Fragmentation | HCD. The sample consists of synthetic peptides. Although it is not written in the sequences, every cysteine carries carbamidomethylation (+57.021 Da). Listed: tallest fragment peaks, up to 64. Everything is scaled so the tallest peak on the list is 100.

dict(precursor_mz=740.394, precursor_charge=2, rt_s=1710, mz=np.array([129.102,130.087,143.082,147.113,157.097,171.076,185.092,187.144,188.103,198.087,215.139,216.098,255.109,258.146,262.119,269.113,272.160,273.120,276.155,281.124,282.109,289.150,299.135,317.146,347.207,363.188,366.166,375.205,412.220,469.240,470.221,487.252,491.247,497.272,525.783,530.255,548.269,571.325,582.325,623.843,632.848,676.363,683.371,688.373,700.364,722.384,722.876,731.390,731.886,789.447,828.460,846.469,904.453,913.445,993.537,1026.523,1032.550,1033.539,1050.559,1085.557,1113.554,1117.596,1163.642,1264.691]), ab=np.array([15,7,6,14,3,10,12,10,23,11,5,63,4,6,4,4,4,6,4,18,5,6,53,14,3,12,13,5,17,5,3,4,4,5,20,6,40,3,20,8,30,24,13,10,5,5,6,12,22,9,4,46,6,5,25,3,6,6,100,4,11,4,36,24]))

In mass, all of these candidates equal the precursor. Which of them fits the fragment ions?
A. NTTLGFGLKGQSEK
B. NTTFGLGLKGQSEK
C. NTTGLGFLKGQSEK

Answer: A
Count the b and y ions that match: 21 for A, 16 for B and 18 for C.

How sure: very high, 99%
Peak identities: 129.102 -> y1-H2O, 130.087 -> y1-NH3, 147.113 -> y1, 187.144 -> int TL-CO, 188.103 -> a2, 198.087 -> b2-H2O, 215.139 -> int TL, 216.098 -> b2, 255.109 -> int GQS-H2O, 258.146 -> y2-H2O, 262.119 -> int GFG, 272.160 -> int TLG, 273.120 -> int GQS, 276.155 -> y2, 289.150 -> a3, 299.135 -> b3-H2O, 317.146 -> b3, 363.188 -> y3, 375.205 -> int LGFG, 412.220 -> b4-H2O, 469.240 -> b5-H2O, 470.221 -> b5-NH3, 487.252 -> b5, 491.247 -> y4, 497.272 -> y9++, 525.783 -> y10++, 530.255 -> y5-H2O, 548.269 -> y5, 582.325 -> y11++, 623.843 -> y12-H2O++, 632.848 -> y12++, 676.363 -> y6, 683.371 -> y13++, 731.390 -> precursor-H2O++, 731.886 -> precursor-NH3++, 789.447 -> y7, 828.460 -> y8-H2O, 846.469 -> y8, 993.537 -> y9, 1032.550 -> y10-H2O, 1033.539 -> y10-NH3, 1050.559 -> y10, 1117.596 -> b11, 1163.642 -> y11, 1264.691 -> y12